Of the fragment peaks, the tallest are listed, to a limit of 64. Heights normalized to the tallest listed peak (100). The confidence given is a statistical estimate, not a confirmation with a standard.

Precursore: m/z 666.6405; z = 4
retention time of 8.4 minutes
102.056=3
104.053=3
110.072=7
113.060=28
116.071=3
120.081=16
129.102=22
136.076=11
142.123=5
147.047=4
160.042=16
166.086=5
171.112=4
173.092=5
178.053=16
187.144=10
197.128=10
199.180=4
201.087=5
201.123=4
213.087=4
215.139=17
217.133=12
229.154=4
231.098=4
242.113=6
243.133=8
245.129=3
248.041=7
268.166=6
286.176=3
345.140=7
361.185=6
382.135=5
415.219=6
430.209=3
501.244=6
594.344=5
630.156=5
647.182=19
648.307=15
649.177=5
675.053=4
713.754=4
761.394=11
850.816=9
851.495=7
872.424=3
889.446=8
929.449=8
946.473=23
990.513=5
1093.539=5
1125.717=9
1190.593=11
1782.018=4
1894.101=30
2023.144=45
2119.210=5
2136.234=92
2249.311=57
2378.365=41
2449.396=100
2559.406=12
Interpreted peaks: 102.056 imm E, 173.092 int TA, 187.144 a2, 197.128 b2-H2O, 201.087 int AE, 215.139 b2, 243.133 int EI, 268.166 b3-H2O, 286.176 b3, 415.219 b4, 594.344 y16^3, 675.053 y18^3, 761.394 b15-NH3^2, 850.816 y23^3, 1125.717 y9, 1894.101 y17, 2023.144 y18, 2119.210 y19-NH3, 2136.234 y19, 2249.311 y20, 2378.365 y21, 2449.396 y22
Peptide: LTAEILELAGNAARDNKKTRIIPR (fairly confident, 90%)
Modifications: none
Calculated mass: 2662.5242 Da
Error: +3.2 ppm
Order not fixed by the main ion series: A9-D15, N16-R24

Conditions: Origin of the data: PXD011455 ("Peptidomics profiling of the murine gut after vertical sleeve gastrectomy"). Organism of origin: Mus musculus. Experimental condition: extract: 80% acetonitrile supernatant, HLB solid phase extraction, reduced and alkylated peptides. Was there a digestion step? No, the peptides were measured without protease treatment. The experiment used Q Exactive as its mass spectrometer.